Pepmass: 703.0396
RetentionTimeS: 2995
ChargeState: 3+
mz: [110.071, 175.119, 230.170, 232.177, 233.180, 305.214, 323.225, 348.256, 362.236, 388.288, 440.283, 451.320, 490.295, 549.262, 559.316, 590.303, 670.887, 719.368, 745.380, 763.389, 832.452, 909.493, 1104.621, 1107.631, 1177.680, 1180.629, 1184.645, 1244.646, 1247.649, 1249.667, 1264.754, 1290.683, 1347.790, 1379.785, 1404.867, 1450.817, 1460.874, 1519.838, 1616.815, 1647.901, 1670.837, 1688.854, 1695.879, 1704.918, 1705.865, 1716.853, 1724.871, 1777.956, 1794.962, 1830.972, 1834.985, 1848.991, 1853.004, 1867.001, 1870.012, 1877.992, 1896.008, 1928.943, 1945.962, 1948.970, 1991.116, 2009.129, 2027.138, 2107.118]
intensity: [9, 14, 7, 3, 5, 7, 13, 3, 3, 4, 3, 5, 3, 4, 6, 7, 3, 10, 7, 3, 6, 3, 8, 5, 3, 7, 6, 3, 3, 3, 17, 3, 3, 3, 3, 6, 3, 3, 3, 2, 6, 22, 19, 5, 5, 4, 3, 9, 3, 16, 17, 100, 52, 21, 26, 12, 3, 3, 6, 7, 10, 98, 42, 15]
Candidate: [TMTpro]-GQS[Phospho]ADK[TMTpro]LGLGTSER
How sure: high, 99%
Modifications: a TMTpro tag on the N-terminus, phosphorylation on S3 and a TMTpro tag on K6
Molecular formula: C73[13C]14H150N21[15N]4O32P
Monoisotopic mass: 2106.0967 Da
Share of listed intensity explained: 14%
Cleavages seen: 9 of 13
Protein match: non-specific serine/threonine protein kinase (Mast3, A0A8I6A5R8)
Measured neutral mass: 2106.097 Da
Peak labels:
* 175.119 = y1
* 305.214 = tag ion
* 362.236 = b1
* 490.295 = b2
* 549.262 = y5
* 559.316 = b3-H3PO4
* 719.368 = y7
* 745.380 = b5-H3PO4
* 832.452 = y8
* 1177.680 = b6-H3PO4
* 1264.754 = y9
* 1347.790 = b8-H3PO4
* 1379.785 = y10
* 1450.817 = y11
* 1460.874 = b9-H3PO4
* 1519.838 = y12-H3PO4
* 1647.901 = y13-H3PO4

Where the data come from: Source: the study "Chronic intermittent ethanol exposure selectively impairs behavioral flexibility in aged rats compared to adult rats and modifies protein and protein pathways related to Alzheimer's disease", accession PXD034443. The biological material was derived from Rattus norvegicus. The sample: material: hippocampus; time: aged (70 weeks old at start); tmt mix: ethanol gavage and water gavage rats; fraction: 20. Peptides were produced with trypsin as the protease. What were the spectra measured on? Q Exactive HF.